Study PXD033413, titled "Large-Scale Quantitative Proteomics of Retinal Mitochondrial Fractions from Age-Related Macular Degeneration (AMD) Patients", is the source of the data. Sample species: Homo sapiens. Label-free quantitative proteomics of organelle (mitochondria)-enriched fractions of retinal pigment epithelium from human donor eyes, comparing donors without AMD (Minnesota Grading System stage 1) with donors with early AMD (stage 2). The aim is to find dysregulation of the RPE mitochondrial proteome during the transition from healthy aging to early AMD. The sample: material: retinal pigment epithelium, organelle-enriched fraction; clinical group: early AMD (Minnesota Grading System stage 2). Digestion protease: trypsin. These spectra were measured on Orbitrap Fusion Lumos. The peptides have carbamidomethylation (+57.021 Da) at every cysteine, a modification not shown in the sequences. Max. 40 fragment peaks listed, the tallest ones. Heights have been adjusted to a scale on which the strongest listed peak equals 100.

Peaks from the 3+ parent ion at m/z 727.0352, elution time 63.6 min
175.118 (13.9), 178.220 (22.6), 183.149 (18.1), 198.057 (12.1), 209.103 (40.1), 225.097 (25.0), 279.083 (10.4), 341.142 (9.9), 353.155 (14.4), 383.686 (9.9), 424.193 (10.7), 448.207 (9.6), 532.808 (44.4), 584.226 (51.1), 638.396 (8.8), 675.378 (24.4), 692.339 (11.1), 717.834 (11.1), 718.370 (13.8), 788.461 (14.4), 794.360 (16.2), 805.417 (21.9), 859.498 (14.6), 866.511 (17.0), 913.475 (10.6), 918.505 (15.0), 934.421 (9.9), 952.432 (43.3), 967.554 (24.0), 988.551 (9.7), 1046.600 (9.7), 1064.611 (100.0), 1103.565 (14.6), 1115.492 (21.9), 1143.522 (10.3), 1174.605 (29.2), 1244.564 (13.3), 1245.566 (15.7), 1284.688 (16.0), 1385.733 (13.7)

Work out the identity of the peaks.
{"b_2": 225.097, "b_6(2+)": 341.142, "b_3": 353.155, "b_4": 424.193, "b_8(2+)": 448.207, "y_9(2+)": 532.808, "b_5": 584.226, "y_5": 638.396, "int(PTEVQH)": 692.339, "b_7": 794.360, "y_7": 866.511, "b_9-H2O": 934.421, "b_9": 952.432, "y_8": 967.554, "y_9-H2O": 1046.600, "y_9": 1064.611, "b_10": 1115.492, "y_11": 1284.688, "y_12": 1385.733}

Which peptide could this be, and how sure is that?
SHQACPITGYPTEVQHLIK
P(correct): 99%